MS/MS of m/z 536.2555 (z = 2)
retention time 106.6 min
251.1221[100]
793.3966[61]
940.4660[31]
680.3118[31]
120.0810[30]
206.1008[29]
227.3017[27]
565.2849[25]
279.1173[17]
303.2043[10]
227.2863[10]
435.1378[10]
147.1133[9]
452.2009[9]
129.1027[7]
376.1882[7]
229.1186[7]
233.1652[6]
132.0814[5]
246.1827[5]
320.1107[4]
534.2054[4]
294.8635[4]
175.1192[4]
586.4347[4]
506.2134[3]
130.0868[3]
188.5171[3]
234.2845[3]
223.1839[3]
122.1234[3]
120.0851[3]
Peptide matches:
  MFLDLC(mmts)GVK	high
Modified residues: methylthio (MMTS) blocking on C6
Chemical formula: C47H78N10O12S3
Explained intensity: 77%
Neutral mass: 1070.496 Da
Identified fragments: 251.1221 -> a2 | 793.3966 -> y7 | 940.4660 -> y8 | 680.3118 -> y6 | 120.0810 -> imm F | 565.2849 -> y5 | 279.1173 -> b2 | 303.2043 -> y3 | 435.1378 -> DLC(mmts)G internal | 147.1133 -> y1 | 452.2009 -> y4 | 129.1027 -> y1-H2O | 376.1882 -> FLD internal | 229.1186 -> LD internal | 246.1827 -> y2 | 320.1107 -> LC(mmts)G internal | 130.0868 -> y1-NH3

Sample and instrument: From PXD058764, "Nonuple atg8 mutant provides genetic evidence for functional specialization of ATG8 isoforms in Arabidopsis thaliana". Derived from Arabidopsis thaliana. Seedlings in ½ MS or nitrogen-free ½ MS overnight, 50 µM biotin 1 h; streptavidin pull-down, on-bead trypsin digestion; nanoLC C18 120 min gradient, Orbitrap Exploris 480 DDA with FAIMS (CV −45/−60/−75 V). Recorded for this sample: strain: Col-0; material: seedlings, 7-day-old; extract: streptavidin pull-down of biotinylated proteins, on-bead trypsin digest. enzyme=trypsin. Which instrument and fragmentation? Orbitrap Exploris 480 and HCD.